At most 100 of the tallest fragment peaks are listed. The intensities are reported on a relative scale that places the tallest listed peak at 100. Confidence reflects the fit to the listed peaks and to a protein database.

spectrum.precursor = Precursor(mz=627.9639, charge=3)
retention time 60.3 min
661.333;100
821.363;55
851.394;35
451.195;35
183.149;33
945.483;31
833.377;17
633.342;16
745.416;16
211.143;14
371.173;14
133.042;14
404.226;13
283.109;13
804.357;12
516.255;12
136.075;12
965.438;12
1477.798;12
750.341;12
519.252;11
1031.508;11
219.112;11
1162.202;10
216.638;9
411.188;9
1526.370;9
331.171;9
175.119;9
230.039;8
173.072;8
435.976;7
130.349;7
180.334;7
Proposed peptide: KNFASSDTPLC[+57.0215]PLC[+57.0215]GSK, probability 90%
Calculated monoisotopic mass: 1880.8761 Da
Share of listed intensity explained: 63%
Organism: Bacillus subtilis
Observed mass: 1880.870 Da
Annotated peaks: 661.333 (y6+) | 821.363 (y7+) | 851.394 (b8+) | 451.195 (y4+) | 183.149 (internal PL-CO) | 833.377 (b8-H2O+) | 211.143 (internal PL) | 371.173 (internal PLC[+57.0215]) | 133.042 (imm C(cam)) | 516.255 (y9++) | 750.341 (b7+) | 1031.508 (y9+) | 219.112 (internal FA) | 411.188 (y7++) | 331.171 (y6++)

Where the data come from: Organisms in this study: Escherichia coli and Bacillus subtilis subsp. subtilis 6051-HGW. Recorded for this sample: strain: ATCC 6051; material: cells; medium: Bacillus minimal medium with glucose; treatment: glucose-2-13C labeling; dose: 0% 13C2 glucose (natural abundance). Digestion enzyme: trypsin. Recorded with HCD fragmentation (instrument: Q Exactive Plus).